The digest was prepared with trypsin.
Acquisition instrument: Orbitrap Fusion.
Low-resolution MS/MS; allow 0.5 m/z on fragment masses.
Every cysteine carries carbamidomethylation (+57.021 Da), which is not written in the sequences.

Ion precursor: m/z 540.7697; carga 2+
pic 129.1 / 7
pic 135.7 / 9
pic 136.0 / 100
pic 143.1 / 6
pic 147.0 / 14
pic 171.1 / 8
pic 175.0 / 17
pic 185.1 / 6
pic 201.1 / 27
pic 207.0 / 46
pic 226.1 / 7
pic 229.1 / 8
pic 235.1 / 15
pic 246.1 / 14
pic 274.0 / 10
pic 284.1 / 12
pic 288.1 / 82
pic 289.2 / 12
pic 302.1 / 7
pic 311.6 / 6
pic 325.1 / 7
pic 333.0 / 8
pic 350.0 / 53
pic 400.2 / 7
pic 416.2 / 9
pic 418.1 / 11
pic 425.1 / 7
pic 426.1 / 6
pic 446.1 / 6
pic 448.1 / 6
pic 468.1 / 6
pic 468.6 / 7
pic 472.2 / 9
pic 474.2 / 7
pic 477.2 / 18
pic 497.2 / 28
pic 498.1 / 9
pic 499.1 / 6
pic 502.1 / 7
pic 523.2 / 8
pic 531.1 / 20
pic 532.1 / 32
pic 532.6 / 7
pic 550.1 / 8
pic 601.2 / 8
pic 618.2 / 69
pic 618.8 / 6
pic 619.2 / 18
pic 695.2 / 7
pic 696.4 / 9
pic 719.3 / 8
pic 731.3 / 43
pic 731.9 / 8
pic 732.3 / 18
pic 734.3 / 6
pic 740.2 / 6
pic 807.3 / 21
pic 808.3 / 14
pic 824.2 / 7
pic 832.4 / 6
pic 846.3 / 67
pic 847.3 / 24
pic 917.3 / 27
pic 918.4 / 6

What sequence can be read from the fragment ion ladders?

Precursor (2+) at m/z 540.7697: neutral mass 1079.525 Da.

y ions, from the C-terminus, starting at water plus a proton (19.018):
y1 175.0: +156.0 = R
y2 288.1: +113.1 = L/I
y ion 474.2: +186.1 = a gap consistent with W, or A + D, or E + G, or S + V
y ion 531.1: +56.9 = G
y ion 618.2: +87.1 = S
y ion 731.3: +113.1 = L/I
y ion 846.3: +115.0 = D
y ion 917.3: +71.0 = A
MH+ exceeds the last y ion by 163.2, corresponding to Y

b ladder, starting at 1.007 for a proton, read from the N-terminus:
b2 235.1: +234.1 = a gap consistent with A + Y, or F + S, or H + P, or M(+15.99) + S
b3 350.0: +114.9 = D
b5 550.1: +200.1 = a gap consistent with A + E, or L/I + S, or T + V

Together the steps give YADLSG[gap 186.1]LR, with each open stretch written as its mass. I and L are not distinguished.

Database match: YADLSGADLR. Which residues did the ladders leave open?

186.1 = AD (calculated 186.064)
Peptide mass: 1079.525 Da (calculated).

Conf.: firm, 99%
Annotated peaks: [(288.1, "y2"), (618.2, "y6"), (846.3, "y8"), (350.0, "b3"), (207.0, "a2"), (731.3, "y7"), (917.3, "y9"), (847.3, "y8 isotope"), (531.1, "y5"), (175.0, "y1"), (235.1, "b2"), (550.1, "b5"), (601.2, "y6-NH3"), (333.0, "b3-NH3"), (474.2, "y4"), (918.4, "y9 isotope"), (446.1, "b4-NH3")]